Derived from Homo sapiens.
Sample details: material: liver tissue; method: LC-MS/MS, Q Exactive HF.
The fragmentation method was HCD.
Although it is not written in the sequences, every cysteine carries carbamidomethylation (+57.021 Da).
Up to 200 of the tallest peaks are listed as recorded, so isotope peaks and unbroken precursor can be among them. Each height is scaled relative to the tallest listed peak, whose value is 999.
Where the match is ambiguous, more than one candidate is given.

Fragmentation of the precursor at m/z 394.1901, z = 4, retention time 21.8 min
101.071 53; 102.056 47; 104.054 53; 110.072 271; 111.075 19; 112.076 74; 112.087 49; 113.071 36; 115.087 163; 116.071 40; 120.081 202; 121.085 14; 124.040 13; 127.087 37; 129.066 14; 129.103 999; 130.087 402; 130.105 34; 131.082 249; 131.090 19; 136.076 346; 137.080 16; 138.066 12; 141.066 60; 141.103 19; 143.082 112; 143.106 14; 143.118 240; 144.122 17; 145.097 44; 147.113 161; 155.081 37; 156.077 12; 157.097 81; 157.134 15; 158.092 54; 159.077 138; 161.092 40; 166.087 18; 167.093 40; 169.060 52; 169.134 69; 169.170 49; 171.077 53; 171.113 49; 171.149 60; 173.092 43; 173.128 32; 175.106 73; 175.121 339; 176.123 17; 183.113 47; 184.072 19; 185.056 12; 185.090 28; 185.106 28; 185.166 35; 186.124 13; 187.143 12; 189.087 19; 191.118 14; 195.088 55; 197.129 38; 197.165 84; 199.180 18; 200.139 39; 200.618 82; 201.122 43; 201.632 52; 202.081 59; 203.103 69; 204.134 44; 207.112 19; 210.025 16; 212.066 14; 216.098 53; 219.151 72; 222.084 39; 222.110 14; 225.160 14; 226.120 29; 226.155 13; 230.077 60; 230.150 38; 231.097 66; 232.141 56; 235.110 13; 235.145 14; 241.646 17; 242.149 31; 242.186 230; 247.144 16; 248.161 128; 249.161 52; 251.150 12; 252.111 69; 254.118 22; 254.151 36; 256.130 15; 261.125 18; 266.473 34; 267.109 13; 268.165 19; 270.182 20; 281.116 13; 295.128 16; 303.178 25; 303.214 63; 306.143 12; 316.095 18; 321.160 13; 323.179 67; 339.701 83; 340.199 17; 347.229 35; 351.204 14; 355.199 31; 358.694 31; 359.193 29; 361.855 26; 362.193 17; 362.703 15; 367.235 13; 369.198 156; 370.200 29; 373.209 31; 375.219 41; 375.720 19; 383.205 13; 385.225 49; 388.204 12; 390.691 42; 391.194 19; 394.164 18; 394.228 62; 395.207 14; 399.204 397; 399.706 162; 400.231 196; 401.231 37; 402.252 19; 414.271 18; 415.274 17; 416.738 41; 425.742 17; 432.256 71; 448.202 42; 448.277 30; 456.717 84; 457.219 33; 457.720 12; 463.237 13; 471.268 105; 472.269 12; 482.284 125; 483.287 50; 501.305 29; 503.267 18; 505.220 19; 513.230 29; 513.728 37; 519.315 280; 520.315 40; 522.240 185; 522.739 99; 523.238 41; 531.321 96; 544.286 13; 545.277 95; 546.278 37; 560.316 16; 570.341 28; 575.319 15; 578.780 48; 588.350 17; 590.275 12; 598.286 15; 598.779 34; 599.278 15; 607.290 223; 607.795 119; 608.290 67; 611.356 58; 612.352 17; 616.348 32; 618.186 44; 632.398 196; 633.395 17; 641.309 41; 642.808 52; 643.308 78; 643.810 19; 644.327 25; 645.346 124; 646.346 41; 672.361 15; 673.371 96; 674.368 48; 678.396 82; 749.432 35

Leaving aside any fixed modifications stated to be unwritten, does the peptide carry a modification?
No modifications to list.

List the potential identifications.
1) TTSAGIMDHEEARR - 0.99

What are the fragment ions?
m/z 399.204: y6++
m/z 175.121: y1+
m/z 110.072: immonium H
m/z 607.290: y10++
m/z 522.240: y8++
m/z 399.706: y6++ M+1
m/z 607.795: y10++ M+1
m/z 522.739: y8++ M+1
m/z 456.717: y7++
m/z 643.308: y5-NH3+
m/z 175.106: a2+
m/z 203.103: b2+
m/z 158.092: y1-NH3+
m/z 104.054: immonium M
m/z 216.098: SAG internal
m/z 201.632: y3++
m/z 642.808: y11++
m/z 385.225: y3-NH3+
m/z 112.087: immonium R-NH3
m/z 578.780: y9++
m/z 102.056: immonium E
m/z 448.202: y7-NH3++
m/z 390.691: y6-NH3++
m/z 523.238: y8++ M+2
m/z 513.728: y8-NH3++
m/z 266.473: y6+++
m/z 598.779: y10-NH3++
m/z 457.219: y7++ M+1
m/z 242.149: AGI internal
m/z 185.090: b2-H2O+
m/z 402.252: y3+
m/z 391.194: y6-NH3++ M+1
m/z 111.075: immonium H M+1
m/z 176.123: y1+ M+1
m/z 598.286: y10-H2O++
m/z 599.278: y10-NH3++ M+1
m/z 457.720: y7++ M+2

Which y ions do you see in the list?
y1, y3, y6, y7, y8, y9, y10 and y11.

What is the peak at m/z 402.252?
mz=402.252; ion=y3+; description=the last 3 residues (ARR), charge 1+

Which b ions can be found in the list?
b2.